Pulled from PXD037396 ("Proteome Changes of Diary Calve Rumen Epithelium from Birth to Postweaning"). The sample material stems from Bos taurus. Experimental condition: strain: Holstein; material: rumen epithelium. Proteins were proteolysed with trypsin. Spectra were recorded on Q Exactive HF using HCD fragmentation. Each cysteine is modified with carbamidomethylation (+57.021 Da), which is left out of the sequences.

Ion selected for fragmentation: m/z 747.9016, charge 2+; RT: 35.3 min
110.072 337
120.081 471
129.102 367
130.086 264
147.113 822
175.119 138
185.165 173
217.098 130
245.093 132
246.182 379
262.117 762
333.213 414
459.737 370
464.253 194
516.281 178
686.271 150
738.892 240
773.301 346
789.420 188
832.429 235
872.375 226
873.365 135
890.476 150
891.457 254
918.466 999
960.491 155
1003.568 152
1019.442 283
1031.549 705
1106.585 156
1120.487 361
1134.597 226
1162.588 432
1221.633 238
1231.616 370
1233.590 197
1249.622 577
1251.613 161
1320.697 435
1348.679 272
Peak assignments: y1 = 147.113 | y2 = 246.182 | y3 = 333.213 | y4 = 464.253 | b6 = 789.420 | b7 = 918.466 | b7 2+ = 459.737 | b8 = 1031.549 | b8 2+ = 516.281 | b9 = 1162.588 | b10 = 1249.622 | b11 = 1348.679 | y1-H2O = 129.102 | y1-NH3 = 130.086 | b10-H2O = 1231.616 | a2 = 185.165 | a7 = 890.476 | a9 = 1134.597 | a10 = 1221.633 | a11 = 1320.697 | parent-H2O 2+ = 738.892
Putative peptide: VLREYQELMSVK
Est. probability: 99%
Formula: C66H111N17O20S
Theoretical neutral mass: 1493.7912 Da
Mass error: -1.7 ppm
Bond coverage: 6 of 11
Protein: KRT4 protein (KRT4, A4IFP2)
Precursor neutral mass: 1493.789 Da
Likely also present: FNLTFVSHDGDDK (2+), giving b2 = 262.117 | y6 = 686.271 | y7 = 773.301 | y8 = 872.375 | y9 = 1019.442 | y10 = 1120.487